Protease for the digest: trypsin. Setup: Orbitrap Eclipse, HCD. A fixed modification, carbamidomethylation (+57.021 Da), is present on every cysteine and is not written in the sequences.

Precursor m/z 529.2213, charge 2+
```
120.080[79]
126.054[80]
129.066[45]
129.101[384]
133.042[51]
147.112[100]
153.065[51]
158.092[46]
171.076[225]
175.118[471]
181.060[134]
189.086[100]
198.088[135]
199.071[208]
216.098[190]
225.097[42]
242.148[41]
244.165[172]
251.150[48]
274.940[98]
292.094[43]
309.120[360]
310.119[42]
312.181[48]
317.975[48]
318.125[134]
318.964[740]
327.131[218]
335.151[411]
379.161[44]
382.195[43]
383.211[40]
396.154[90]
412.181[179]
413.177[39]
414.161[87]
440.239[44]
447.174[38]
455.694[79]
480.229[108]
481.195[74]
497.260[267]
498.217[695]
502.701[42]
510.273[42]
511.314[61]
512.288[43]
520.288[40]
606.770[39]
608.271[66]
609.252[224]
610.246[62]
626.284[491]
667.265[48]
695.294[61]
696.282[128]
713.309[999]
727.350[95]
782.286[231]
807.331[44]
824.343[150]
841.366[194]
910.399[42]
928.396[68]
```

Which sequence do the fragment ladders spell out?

Converting the precursor at m/z 529.2213 (2+) to neutral mass gives 1056.428 Da.

y series (read from the C-terminus; start 19.018, water plus a proton):
y1 175.118: +156.100 = R
y2 335.151: +160.033 = C(+57.02)
y3 498.217: +163.066 = Y
y4 626.284: +128.067 = Q
y5 713.309: +87.025 = S
y6 841.366: +128.057 = Q
y7 928.396: +87.030 = S
The gap from the last y ion to the whole peptide (MH+) is 129.04, which corresponds to E

The matched peptide reads ESQSQYCR and has a calculated mass of 1056.429 Da.

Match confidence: high, 99%
Peaks accounted for:
m/z 133.042: imm. C(cam)
m/z 158.092: y1-NH3
m/z 175.118: y1
m/z 189.086: a2
m/z 198.088: internal-SQ-H2O
m/z 199.071: b2-H2O
m/z 216.098: internal-SQ
m/z 318.125: y2-NH3
m/z 327.131: b3-H2O
m/z 335.151: y2
m/z 379.161: internal-SQY
m/z 412.181: y6-H2O(2+)
m/z 414.161: b4-H2O
m/z 455.694: y7-H2O(2+)
m/z 481.195: y3-NH3
m/z 498.217: y3
m/z 609.252: y4-NH3
m/z 626.284: y4
m/z 695.294: y5-H2O
m/z 696.282: y5-NH3
m/z 713.309: y5
m/z 824.343: y6-NH3
m/z 841.366: y6
m/z 910.399: y7-H2O
m/z 928.396: y7